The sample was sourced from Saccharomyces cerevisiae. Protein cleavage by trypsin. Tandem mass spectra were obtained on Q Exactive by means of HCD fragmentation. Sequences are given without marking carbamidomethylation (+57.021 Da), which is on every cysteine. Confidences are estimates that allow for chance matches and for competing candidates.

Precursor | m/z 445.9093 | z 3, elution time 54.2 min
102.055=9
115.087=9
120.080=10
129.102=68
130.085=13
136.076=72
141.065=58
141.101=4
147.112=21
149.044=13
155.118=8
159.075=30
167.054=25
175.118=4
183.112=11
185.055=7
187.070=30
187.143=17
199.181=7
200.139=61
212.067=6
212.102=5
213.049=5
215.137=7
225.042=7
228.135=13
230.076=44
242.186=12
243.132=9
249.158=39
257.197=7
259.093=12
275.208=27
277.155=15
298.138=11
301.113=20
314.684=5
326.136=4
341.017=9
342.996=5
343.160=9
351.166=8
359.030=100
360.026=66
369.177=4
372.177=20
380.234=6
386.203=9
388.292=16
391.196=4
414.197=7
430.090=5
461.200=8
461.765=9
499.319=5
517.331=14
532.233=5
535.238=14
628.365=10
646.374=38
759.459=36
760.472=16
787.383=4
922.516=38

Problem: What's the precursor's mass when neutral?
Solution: Result 1334.706 Da; calc: (m/z − 1.00728) × 3.

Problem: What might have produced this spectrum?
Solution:
1) ADNIYIEEIKK (0.99)

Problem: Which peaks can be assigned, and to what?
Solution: 136.076 = imm. Y, 129.102 = y1-H2O, 646.374 = y5, 922.516 = y7, 759.459 = y6, 187.070 = b2, 159.075 = a2, 275.208 = y2, 147.112 = y1, 301.113 = b3, 372.177 = internal IEE, 388.292 = y3, 517.331 = y4, 535.238 = internal YIEE, 130.085 = y1-NH3, 628.365 = y5-H2O, 343.160 = internal DNI, 461.765 = y7++, 386.203 = a4, 102.055 = imm. E, 414.197 = b4, 257.197 = y2-H2O, 380.234 = y6++, 499.319 = y4-H2O, 314.684 = y5-H2O++, 391.196 = internal NIY

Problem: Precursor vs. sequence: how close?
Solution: Error in ppm: -1.6 (calculated m/z 445.9100).

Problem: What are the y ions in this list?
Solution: y1, y2, y3, y4, y5, y6 and y7.

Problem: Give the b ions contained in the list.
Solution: b2, b3 and b4.

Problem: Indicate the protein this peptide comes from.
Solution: GMP synthase [glutamine-hydrolyzing] (GUA1, P38625), residues 427 to 437.